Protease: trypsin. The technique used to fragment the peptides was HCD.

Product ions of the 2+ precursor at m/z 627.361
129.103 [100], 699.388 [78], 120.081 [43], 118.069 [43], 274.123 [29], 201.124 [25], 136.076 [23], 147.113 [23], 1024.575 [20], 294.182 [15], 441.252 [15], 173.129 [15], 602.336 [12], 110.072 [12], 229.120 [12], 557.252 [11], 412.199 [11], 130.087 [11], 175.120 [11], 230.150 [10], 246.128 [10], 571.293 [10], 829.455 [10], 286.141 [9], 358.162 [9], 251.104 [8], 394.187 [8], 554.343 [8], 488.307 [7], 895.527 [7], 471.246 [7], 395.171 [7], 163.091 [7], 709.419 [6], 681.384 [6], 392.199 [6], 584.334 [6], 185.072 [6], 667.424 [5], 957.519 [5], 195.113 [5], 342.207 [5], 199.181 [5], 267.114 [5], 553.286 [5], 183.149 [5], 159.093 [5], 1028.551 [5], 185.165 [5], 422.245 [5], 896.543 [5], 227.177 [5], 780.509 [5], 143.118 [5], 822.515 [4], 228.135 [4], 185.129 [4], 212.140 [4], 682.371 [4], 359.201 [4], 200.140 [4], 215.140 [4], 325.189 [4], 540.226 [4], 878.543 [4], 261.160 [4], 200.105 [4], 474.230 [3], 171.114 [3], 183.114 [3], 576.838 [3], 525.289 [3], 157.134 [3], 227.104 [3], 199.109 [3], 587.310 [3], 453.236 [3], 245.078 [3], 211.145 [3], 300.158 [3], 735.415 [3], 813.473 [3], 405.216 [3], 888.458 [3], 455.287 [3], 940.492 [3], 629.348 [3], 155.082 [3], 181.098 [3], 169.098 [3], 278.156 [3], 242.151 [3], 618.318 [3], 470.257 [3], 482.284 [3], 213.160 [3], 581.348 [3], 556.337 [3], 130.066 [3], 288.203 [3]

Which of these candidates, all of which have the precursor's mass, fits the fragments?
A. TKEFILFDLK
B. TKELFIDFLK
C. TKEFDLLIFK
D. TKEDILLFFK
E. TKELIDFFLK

The answer is D. A count of matched b and y ions gives 5 for A, 5 for B, 6 for C, 12 for D and 6 for E.

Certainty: 95%
Annotated peaks:
* 120.081 = imm. F
* 129.103 = y1-H2O
* 130.087 = y1-NH3
* 147.113 = y1
* 212.140 = b2-H2O
* 230.150 = b2
* 294.182 = y2
* 358.162 = EDI internal
* 441.252 = y3
* 455.287 = DILL internal
* 471.246 = EDIL internal
* 554.343 = y4
* 576.838 = y9 2+
* 587.310 = b5
* 667.424 = y5
* 682.371 = b6-H2O
* 780.509 = y6
* 813.473 = b7
* 895.527 = y7
* 1024.575 = y8